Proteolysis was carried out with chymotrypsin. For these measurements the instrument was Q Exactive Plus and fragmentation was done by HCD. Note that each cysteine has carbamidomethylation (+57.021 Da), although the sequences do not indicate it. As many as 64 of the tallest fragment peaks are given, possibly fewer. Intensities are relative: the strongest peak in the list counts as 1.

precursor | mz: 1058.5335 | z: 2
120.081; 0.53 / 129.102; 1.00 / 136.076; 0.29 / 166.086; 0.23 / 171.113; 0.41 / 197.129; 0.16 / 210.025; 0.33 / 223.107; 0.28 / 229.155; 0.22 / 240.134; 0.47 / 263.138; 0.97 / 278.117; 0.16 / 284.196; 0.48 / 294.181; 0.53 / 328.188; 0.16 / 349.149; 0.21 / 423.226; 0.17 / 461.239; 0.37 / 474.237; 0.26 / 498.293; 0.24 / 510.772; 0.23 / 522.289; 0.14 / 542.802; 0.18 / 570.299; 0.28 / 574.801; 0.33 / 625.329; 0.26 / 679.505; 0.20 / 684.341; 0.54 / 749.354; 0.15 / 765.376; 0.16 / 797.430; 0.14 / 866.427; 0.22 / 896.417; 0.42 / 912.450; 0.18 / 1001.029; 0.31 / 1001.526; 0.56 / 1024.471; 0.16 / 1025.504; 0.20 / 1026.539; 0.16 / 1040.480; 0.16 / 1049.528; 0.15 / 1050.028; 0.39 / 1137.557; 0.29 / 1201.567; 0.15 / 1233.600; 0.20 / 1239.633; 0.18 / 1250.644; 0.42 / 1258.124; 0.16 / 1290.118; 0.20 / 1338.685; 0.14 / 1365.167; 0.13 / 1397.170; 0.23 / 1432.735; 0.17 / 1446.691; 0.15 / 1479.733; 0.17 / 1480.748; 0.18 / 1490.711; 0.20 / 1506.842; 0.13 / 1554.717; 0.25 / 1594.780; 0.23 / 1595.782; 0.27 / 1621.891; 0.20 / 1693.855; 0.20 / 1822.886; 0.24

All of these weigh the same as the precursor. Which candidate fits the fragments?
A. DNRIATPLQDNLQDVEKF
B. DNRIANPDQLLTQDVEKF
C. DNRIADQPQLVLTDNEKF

Option: B; peptide: DNRIANPDQLLTQDVEKF.

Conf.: very high, 99%
Ions assigned:
166.086 → y1
294.181 → y2
423.226 → y3
522.289 → y4
765.376 → y6
866.427 → y7
1432.735 → y12
1001.029 → y17 2+
570.299 → b5
684.341 → b6
896.417 → b8
1024.471 → b9
1137.557 → b10
1250.644 → b11
1479.733 → b13
1594.780 → b14
1693.855 → b15
1822.886 → b16
1233.600 → b11-NH3
1049.528 → parent-H2O 2+
1050.028 → parent-NH3 2+
120.081 → imm F
1001.526 → y17 2+ iso1
1480.748 → b13 iso1
1595.782 → b14 iso1